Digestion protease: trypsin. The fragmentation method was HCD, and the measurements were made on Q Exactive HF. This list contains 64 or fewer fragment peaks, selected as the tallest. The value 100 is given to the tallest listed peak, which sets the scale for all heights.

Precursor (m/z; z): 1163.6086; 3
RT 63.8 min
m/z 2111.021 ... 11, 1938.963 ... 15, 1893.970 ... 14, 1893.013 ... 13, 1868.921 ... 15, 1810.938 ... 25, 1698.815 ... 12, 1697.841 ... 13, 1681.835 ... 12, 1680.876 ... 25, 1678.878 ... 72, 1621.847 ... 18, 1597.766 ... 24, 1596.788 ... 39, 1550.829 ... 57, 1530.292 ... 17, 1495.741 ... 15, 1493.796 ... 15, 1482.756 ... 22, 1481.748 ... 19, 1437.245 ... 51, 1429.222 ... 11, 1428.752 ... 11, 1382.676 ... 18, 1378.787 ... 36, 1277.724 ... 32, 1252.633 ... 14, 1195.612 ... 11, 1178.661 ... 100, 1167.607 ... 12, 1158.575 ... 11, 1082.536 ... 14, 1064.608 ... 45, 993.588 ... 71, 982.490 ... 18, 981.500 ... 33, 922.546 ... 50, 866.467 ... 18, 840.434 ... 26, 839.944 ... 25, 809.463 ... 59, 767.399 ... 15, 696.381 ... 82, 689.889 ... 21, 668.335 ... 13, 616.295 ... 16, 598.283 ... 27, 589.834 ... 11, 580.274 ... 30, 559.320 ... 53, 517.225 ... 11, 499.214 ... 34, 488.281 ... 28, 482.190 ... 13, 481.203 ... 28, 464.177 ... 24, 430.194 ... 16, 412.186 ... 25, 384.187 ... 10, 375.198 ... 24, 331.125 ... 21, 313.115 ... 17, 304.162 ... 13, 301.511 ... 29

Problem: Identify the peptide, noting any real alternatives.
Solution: GGDTVSVPGERVEVVDTIGAGDTVNAALLHALAER
Confidence: high, 99%

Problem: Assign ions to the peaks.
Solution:
304.16  y2
375.20  y3
488.28  y4
559.32  y5
696.38  y6
809.46  y7
922.55  y8
993.59  y9
1064.61  y10
1178.66  y11
589.83  y11^2
1277.72  y12
1378.79  y13
689.89  y13^2
1493.80  y14
1550.83  y15
1621.85  y16
1678.88  y17
839.94  y17^2
1893.01  y19
1437.25  y28^2
1530.29  y30^2
331.13  b4
430.19  b5
517.23  b6
616.30  b7
1382.68  b14
1481.75  b15
1596.79  b16
1697.84  b17
1810.94  b18
1938.96  b20
2111.02  b22
767.40  y15-17^2
1428.75  y28-17^2
313.12  b4-18
412.19  b5-18
499.21  b6-18
598.28  b7-18
668.34  internal PGERVE
1482.76  b15 M+1

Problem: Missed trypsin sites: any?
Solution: Cleavage was missed after R11, for a total of 1.